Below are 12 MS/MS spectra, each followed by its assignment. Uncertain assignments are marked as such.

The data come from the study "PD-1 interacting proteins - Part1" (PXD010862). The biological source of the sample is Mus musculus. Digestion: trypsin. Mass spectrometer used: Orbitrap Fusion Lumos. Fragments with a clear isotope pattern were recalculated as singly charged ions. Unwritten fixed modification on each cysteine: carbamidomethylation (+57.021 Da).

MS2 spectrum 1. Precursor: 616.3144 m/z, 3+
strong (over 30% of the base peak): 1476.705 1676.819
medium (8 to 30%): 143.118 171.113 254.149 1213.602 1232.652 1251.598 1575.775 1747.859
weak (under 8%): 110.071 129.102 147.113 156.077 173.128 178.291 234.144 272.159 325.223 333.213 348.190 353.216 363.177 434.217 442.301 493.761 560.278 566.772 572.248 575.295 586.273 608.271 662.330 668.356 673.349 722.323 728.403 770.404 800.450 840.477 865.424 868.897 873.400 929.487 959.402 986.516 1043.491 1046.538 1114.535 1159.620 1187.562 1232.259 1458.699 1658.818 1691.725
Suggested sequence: VATVPQHATS[Formyl]GPGPADVSK
Est. probability: 50%
Lower-ranked matches: VATVPQHAT[Formyl]SGPGPADVSK, probability 40%
Same sequence; the site is what is uncertain.
Peaks accounted for (first sequence): {"147.11": "y1", "234.14": "y2", "333.21": "y3", "673.35": "y7", "770.40": "y8", "1043.49": "y11", "1114.54": "y12", "1251.60": "y13", "1476.71": "y15", "1575.78": "y16", "1676.82": "y17", "1747.86": "y18", "171.11": "b2", "272.16": "b3", "129.10": "y1-H2O", "1458.70": "y15-H2O", "1658.82": "y17-H2O", "865.42": "y18-H2O^2", "254.15": "b3-H2O", "353.22": "b4-H2O", "1213.60": "b13-H2O", "143.12": "a2", "363.18": "int PQH", "434.22": "int PQHA", "110.07": "H immonium"}

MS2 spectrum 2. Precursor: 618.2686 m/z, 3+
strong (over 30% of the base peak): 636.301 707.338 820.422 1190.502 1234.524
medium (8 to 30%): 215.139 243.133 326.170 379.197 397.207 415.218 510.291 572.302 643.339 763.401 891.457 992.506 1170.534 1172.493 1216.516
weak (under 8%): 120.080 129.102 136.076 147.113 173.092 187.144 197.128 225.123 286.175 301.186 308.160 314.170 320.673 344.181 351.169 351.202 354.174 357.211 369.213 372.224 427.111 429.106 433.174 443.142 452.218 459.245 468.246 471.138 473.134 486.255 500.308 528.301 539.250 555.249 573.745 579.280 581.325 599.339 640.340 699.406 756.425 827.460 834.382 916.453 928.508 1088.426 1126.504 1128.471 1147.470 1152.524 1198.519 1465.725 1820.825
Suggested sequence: not identified

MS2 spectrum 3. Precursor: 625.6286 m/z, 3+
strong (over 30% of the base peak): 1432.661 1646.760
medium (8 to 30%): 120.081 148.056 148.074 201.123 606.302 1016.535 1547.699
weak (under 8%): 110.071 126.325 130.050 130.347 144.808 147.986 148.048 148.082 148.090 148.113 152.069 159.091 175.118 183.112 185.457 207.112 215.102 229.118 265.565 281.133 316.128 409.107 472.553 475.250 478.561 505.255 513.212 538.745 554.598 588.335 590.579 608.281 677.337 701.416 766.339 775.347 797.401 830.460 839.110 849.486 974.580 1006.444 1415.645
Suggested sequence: EVVDPEVFFNATGCLR plus a sodium ion in place of a proton (+21.982 Da), site not determined
Est. probability: 40%
Peaks accounted for: {"175.12": "y1", "505.26": "y4", "606.30": "y5", "677.34": "y6", "1432.66": "y12", "1547.70": "y13", "1646.76": "y14", "229.12": "b2", "1415.65": "y12-NH3", "201.12": "a2", "215.10": "int VD", "120.08": "F immonium"}

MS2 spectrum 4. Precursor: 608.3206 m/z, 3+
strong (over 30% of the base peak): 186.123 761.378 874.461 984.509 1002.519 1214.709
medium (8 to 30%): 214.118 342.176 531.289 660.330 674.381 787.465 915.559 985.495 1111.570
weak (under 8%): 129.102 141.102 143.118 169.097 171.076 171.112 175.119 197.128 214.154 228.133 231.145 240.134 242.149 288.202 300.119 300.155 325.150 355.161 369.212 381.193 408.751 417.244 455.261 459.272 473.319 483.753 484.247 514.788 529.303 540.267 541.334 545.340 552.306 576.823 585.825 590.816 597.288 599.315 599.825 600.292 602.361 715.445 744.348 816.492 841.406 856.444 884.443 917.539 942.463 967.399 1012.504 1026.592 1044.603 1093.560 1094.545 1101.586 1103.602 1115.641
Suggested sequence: none found

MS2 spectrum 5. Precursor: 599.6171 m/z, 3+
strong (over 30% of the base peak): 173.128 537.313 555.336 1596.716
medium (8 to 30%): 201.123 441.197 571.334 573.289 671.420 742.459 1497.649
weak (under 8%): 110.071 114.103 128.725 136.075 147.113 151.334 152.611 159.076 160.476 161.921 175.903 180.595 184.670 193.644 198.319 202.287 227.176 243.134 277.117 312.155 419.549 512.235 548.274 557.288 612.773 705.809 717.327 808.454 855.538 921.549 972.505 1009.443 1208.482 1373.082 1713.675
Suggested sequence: SLVSWHYCM[Oxidation]IDIEK
Est. probability: 25%
Peaks accounted for: {"147.11": "y1", "612.77": "y9^2", "705.81": "y10^2", "1497.65": "y11", "1596.72": "y12", "201.12": "b2", "173.13": "a2", "243.13": "int IE", "110.07": "H immonium", "136.08": "Y immonium"}

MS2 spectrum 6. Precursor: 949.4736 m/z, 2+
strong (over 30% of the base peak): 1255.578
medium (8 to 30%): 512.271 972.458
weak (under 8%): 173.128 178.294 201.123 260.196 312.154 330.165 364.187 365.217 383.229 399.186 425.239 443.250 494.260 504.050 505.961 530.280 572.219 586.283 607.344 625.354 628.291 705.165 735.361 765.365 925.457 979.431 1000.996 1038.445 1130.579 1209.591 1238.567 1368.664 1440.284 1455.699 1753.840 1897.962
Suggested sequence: unassigned

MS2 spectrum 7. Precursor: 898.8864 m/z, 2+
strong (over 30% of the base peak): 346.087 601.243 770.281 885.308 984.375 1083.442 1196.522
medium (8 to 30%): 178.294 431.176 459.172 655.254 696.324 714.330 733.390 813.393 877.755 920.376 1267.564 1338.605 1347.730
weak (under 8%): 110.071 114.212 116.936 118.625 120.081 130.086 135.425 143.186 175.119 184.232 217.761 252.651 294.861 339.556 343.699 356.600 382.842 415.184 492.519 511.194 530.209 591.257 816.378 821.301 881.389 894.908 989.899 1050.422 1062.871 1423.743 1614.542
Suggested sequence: DDDIAALVVDN[Deamidated]GSGM[Oxidation]CK
Est. probability: 99%
Peaks accounted for: {"511.19": "y4", "655.25": "y6", "770.28": "y7", "885.31": "y8", "984.38": "y9", "1083.44": "y10", "1196.52": "y11", "1267.56": "y12", "1338.61": "y13", "346.09": "b3", "459.17": "b4", "530.21": "b5", "601.24": "b6", "714.33": "b7", "813.39": "b8", "130.09": "y1-NH3", "591.26": "y6-CH4SO", "920.38": "y9-CH4SO", "696.32": "b7-H2O", "431.18": "a4", "415.18": "int DDIA"}

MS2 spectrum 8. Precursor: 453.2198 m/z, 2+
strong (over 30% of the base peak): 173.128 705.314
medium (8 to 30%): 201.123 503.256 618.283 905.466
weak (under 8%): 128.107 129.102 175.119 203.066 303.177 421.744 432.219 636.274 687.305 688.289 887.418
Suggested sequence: SISDAEQR
Est. probability: 99%
Peaks accounted for: {"175.12": "y1", "303.18": "y2", "432.22": "y3", "503.26": "y4", "618.28": "y5", "705.31": "y6", "201.12": "b2", "687.31": "y6-H2O", "688.29": "y6-NH3", "173.13": "a2", "203.07": "int SD"}

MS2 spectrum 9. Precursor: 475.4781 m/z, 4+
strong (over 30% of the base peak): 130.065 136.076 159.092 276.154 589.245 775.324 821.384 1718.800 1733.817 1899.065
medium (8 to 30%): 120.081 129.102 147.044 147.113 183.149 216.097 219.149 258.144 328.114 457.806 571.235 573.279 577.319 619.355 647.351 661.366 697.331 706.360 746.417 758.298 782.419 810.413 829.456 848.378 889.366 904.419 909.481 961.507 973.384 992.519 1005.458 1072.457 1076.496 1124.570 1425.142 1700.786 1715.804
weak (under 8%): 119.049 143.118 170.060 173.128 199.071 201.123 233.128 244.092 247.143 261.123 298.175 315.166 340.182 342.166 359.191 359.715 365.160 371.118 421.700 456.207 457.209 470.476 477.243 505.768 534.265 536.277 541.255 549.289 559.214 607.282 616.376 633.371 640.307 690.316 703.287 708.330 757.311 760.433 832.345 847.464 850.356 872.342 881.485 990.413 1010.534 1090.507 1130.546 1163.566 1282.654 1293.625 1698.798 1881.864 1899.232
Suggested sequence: unassigned

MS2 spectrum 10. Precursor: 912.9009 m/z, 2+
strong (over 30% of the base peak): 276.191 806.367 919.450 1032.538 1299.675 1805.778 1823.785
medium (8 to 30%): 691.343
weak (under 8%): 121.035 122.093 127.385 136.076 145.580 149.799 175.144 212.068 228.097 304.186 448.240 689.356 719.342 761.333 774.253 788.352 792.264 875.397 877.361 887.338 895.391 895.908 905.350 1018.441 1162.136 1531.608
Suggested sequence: no confident match

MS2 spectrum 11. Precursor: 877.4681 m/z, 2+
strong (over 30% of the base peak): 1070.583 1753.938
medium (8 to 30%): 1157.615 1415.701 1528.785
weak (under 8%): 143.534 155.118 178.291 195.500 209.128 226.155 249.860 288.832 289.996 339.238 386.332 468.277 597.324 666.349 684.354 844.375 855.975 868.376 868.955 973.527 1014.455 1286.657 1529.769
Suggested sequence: [Delta:H(2)C(2)]-AKIEESPGAELVVTER
Est. probability: 40%
Peaks accounted for: {"973.53": "y9", "1070.58": "y10", "1157.62": "y11", "1286.66": "y12", "1415.70": "y13", "1528.79": "y14", "226.16": "b2", "339.24": "b3", "468.28": "b4", "597.32": "b5", "684.35": "b6", "209.13": "b2-NH3", "666.35": "b6-H2O", "868.96": "precursor-NH3^2", "1753.94": "precursor"}

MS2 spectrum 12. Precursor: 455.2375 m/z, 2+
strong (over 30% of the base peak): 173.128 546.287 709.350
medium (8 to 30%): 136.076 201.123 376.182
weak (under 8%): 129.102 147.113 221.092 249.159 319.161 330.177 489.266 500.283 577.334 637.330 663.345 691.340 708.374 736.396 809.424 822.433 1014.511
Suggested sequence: SLYGLGGS[Formyl]K
Est. probability: 90%
Peaks accounted for: {"147.11": "y1", "319.16": "y3", "376.18": "y4", "489.27": "y5", "546.29": "y6", "709.35": "y7", "822.43": "y8", "201.12": "b2", "129.10": "y1-H2O", "691.34": "y7-H2O", "173.13": "a2", "221.09": "int YG", "136.08": "Y immonium"}